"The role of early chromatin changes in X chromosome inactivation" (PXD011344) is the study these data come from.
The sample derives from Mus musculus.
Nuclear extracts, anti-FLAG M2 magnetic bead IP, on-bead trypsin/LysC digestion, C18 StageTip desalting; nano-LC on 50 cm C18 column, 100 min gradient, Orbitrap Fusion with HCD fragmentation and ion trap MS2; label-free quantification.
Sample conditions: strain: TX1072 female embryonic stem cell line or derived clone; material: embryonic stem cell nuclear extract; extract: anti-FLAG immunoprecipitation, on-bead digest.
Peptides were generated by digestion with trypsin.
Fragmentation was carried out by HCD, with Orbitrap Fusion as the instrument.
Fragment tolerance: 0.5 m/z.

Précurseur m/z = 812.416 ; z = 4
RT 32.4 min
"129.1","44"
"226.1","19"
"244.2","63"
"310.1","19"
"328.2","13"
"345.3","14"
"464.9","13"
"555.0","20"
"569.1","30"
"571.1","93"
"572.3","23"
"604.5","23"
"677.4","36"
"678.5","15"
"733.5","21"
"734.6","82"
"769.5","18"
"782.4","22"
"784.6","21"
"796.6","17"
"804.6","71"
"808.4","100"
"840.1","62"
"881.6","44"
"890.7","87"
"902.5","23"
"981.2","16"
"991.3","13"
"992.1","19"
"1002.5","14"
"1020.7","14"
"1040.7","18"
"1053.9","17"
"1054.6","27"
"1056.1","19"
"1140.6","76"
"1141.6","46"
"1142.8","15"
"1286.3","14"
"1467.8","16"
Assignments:
- 244.2: y(2) +PK
- 345.3: y(3) +T
- 464.9: y(8)^2
- 1140.6: y(10) +PD
- 1467.8: y(13) +PTE
- 734.6: y(13)^2
- 992.1: y(19)^2
- 1020.7: y(20)^2 +G
- 1056.1: y(21)^2 +A
- 782.4: y(23)^3 +PH
- 991.3: y(29)^3
- 677.4: b(6)
- 902.5: b(8) +PQ
- 569.1: b(10)^2 +PH
- 604.5: b(11)^2 +A
- 733.5: b(14)^2 +GNS
- 804.6: b(16)^2 +AA
- 840.1: b(17)^2 +A
- 890.7: b(18)^2 +T
- 1053.9: b(21)^2 +PTE
- 129.1: y(1)-18
- 226.1: y(2)-18
- 328.2: y(3)-17
- 881.6: b(18)-18^2
- 571.1: y(16)^3 or y(10)^2
- 678.5: b(6) iso1
- 1141.6: y(10) iso1
Candidate: KFSNSIPQPHAGNSAAATPTEPDLKDQVTPK (99%)
Modified residues: none
Calculated monoisotopic mass: 3245.6317 Da
Observed mass: 3245.635 Da
Residues the ladder does not order: K1-F2, S3-I6, P7-Q8, P9-H10, N13-S14, P19-E21, P22-D23, L24-V28, P30-K31